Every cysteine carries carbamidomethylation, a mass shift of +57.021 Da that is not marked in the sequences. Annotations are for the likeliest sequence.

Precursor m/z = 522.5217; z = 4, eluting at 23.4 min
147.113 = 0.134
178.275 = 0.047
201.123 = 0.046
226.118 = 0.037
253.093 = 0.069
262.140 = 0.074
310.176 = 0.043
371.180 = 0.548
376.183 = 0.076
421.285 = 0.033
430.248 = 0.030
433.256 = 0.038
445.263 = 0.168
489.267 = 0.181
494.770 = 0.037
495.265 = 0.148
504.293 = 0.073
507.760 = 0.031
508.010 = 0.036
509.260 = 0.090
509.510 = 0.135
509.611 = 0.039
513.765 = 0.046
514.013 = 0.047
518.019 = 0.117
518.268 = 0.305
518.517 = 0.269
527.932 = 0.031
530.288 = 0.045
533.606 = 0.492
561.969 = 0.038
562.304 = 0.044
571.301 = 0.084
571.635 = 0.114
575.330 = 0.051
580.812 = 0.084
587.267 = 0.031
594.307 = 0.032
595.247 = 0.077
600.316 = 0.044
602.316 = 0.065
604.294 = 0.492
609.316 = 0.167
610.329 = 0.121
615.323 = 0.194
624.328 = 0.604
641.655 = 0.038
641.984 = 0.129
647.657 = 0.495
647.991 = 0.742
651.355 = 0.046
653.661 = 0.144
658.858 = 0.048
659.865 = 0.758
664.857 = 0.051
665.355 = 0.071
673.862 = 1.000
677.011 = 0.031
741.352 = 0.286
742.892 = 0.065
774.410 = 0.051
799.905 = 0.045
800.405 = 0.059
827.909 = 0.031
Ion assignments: [(147.113, "y1 +K"), (262.140, "y2 +D"), (376.183, "y3 +N"), (489.267, "y4 +L"), (604.294, "y5 +D"), (741.352, "y6 +H"), (371.180, "y6^2+"), (827.909, "y15^2+"), (433.256, "b3 +RYL"), (504.293, "b4 +A"), (575.330, "b5 +A"), (430.248, "b7^2+ +QR"), (494.770, "b8^2+ +E"), (530.288, "b9^2+ +A"), (580.812, "b10^2+ +T"), (624.328, "b11^2+ +S"), (673.862, "b12^2+ +V"), (495.265, "b13^3+ +H"), (799.905, "b14^2+ +D"), (533.606, "b14^3+"), (571.301, "b15^3+ +L"), (609.316, "b16^3+ +N"), (647.657, "b17^3+ +D"), (587.267, "y5-NH3"), (615.323, "b11-H2O^2+"), (664.857, "b12-H2O^2+"), (665.355, "b12-NH3^2+"), (518.019, "parent-H2O^4+"), (518.268, "parent-NH3^4+"), (253.093, "internal-HD"), (518.517, "parent-NH3^4+ isotope"), (571.635, "b15^3+ isotope"), (647.991, "b17^3+ isotope"), (800.405, "b14^2+ isotope")]
Suggested sequence: RYLAAQREATSVHDLNDK, near certain, 99%
Mods: none | Formula: C88H143N29O30 | Calculated mass: 2086.0556 Da | Share of listed intensity explained: 74% | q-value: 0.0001

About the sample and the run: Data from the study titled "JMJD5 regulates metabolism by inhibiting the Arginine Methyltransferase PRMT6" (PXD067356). The study's record names Homo sapiens and Mus musculus. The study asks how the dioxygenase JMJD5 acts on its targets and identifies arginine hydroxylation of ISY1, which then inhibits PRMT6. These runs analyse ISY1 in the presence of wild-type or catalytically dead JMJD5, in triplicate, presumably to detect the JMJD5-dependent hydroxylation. The sample: genotype: JMJD5 wild type. The digesting enzyme was trypsin. Peptides were fragmented with HCD and the spectra were recorded on Orbitrap Fusion Lumos.